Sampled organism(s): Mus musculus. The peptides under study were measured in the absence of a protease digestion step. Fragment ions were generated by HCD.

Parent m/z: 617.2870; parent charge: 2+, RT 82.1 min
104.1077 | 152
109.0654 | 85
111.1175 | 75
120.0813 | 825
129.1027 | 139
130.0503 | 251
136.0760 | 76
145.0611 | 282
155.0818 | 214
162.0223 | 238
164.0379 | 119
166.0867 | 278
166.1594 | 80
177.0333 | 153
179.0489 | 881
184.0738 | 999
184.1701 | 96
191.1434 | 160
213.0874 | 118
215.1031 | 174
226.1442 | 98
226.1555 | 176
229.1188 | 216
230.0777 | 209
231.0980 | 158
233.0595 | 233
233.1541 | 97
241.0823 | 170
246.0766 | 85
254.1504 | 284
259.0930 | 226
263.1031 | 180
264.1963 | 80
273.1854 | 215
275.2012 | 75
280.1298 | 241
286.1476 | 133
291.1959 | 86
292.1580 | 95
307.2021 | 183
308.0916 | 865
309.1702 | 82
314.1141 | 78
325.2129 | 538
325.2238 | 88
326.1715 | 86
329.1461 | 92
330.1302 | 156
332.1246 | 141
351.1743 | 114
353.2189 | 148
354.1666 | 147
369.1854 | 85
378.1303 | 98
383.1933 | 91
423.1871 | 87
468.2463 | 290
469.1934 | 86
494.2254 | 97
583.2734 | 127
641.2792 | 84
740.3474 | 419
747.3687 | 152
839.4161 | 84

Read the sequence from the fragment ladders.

The neutral mass of the precursor (m/z 617.2870, 2+) is 1232.559 Da.

y series, C-terminal residue first, counted from water plus a proton (19.018):
y1 166.0867: +147.0689 = F
y2 280.1298: +114.0431 = N
y4 494.2254: +214.0956 = a gap that could be D + V
y? 747.3687: +253.1433 = a gap that could be P + R
Remainder from the last y ion to MH+: 486.20 = an unassigned stretch

b ladder (N-terminus first), start = proton (1.007):
b2 259.0930: +258.0857 = maybe E + E
b? 641.2792: +382.1862 = an unassigned stretch
b? 740.3474: +99.0682 = V
b? 839.4161: +99.0687 = V
Delta (MH+ - H2O - last b): 376.14 = an unassigned stretch

Between the cleavages of b 259.0930 and y 747.3687, by the precursor mass: 228.11 = a gap that could be D + L/I, or E + V, or M + P
Between the cleavages of b 641.2792 and y 747.3687, by the precursor mass: 154.07 = a gap that could be G + P
Between the cleavages of b 839.4161 and y 280.1298, by the precursor mass: 115.03 = D

The steps fix [258.0857 Da][228.11 Da][154.07 Da]VVDNF, where a mass stands for residues that they leave open.

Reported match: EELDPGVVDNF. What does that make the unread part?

The gap of 258.0857 is EE, calculated 258.085.
The gap of 228.11 is LD, calculated 228.111.
The gap of 154.07 is PG, calculated 154.074.
Total: 1232.556 Da calculated, 1232.559 Da from the precursor.

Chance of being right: 0.99
Fragment matches: imm. F at 120.0813 | y1 at 166.0867 | a2 at 231.0980 | b2-H2O at 241.0823 | internal PGV at 254.1504 | b2 at 259.0930 | y2-NH3 at 263.1031 | y2 at 280.1298 | internal LDP at 326.1715 | internal VDN at 329.1461 | internal PGVV at 353.2189 | b3-H2O at 354.1666 | y3-NH3 at 378.1303 | internal LDPG at 383.1933 | internal PGVVD at 468.2463 | b4-H2O at 469.1934 | y4 at 494.2254 | b6 at 641.2792 | b7 at 740.3474 | y7 at 747.3687 | b8 at 839.4161